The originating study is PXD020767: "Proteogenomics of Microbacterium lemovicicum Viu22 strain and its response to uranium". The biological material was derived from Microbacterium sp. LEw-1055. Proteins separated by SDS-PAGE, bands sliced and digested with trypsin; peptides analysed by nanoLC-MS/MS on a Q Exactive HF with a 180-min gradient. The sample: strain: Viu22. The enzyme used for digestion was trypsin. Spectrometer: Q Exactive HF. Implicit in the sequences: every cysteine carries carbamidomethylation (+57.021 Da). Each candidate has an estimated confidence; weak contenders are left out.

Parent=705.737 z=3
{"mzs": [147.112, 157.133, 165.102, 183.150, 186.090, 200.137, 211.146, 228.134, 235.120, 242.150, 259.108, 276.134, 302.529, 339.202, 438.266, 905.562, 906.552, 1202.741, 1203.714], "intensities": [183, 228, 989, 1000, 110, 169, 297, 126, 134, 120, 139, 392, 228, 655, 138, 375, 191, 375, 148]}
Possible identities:
- FQPIQVAEPSLPHAINILK (60%)
- something else (40%)
Peak annotations: 147.112 y1 | 905.562 y8 | 1202.741 y11 | 276.134 b2 | 259.108 b2-NH3 | 339.202 internal QPI